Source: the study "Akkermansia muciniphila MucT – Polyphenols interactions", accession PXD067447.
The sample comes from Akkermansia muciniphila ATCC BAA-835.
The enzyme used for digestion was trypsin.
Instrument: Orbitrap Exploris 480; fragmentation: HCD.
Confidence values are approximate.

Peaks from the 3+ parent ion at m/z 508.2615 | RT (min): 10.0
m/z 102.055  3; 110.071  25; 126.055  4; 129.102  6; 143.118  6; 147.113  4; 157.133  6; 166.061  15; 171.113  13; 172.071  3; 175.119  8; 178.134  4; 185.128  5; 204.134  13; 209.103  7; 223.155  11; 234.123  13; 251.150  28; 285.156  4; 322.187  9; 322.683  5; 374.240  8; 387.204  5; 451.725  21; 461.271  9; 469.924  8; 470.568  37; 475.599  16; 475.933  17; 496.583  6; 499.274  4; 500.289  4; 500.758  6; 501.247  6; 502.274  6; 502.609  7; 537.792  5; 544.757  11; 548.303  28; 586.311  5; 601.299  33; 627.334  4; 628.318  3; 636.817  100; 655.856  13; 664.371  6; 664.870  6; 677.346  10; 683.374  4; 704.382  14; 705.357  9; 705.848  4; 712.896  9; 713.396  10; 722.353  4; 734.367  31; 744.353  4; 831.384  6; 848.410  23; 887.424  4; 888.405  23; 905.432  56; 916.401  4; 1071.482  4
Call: LHALADEEQANRR - 99%
PTMs: none
Precursor error: -1.4 ppm
Explained intensity: 39%
From protein: Uncharacterized protein (Amuc_1985, B2UNT0)
Protein's organism: Akkermansia muciniphila
Precursor neutral mass: 1521.763 Da
Residues the ladder does not order: A5-D6, Q9-R12
Assigned peaks:
  102.06 imm E
  110.07 imm H
  175.12 y1
  223.16 a2
  251.15 b2
  322.19 b3
  322.68 y5^2
  387.20 y6^2
  451.73 y7^2
  470.57 y12^3
  499.27 y4-17
  544.76 y9^2
  601.30 y10^2
  627.33 y5-17
  636.82 y11^2
  1071.48 y9-17